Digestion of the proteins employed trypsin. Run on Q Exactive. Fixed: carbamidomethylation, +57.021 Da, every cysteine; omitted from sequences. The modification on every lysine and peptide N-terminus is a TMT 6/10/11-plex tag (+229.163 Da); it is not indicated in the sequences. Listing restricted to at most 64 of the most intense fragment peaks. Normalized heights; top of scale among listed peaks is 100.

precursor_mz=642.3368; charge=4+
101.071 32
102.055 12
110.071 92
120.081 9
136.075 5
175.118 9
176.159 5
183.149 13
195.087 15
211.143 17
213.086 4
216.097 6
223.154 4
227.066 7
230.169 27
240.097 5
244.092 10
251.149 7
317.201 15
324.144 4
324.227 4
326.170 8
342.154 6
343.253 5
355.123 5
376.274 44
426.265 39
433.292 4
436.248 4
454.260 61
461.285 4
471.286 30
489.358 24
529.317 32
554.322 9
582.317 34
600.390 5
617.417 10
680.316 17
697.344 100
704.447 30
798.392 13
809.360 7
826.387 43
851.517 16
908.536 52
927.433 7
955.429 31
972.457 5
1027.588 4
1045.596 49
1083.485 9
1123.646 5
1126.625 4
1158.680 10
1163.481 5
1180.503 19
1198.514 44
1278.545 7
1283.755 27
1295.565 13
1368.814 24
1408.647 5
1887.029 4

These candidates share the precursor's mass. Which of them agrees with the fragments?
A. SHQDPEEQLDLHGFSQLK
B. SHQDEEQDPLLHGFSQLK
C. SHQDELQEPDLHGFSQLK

SHQDEEQDPLLHGFSQLK, option B. Number of matched b and y ions: 14 for A, 20 for B and 15 for C.

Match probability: 99%
Fragment ions: y1 376.274 | y2 489.358 | y3 617.417 | y4 704.447 | y5 851.517 | y5^2 426.265 | y6 908.536 | y7 1045.596 | y8 1158.680 | y10 1368.814 | b1 317.201 | b2 454.260 | b3 582.317 | b4 697.344 | b5 826.387 | b6 955.429 | b7 1083.485 | b8 1198.514 | b9 1295.565 | b10 1408.647 | y3-17 600.390 | y7-18 1027.588 | b2-18 436.248 | b4-17 680.316 | b5-17 809.360 | b8-18 1180.503 | b9-17 1278.545 | a3 554.322 | a5 798.392 | a6 927.433 | int PL-28 183.149 | int HG 195.087 | int PL 211.143 | int DP 213.086 | int SQ 216.097 | int LH-28 223.154 | int QD 244.092 | int LH 251.149 | int PLL 324.227 | int DPL 326.170 | int HGF 342.154 | int PLLH 461.285 | imm. Q 101.071 | imm. E 102.055 | imm. H 110.071 | imm. F 120.081 | intact tag 230.169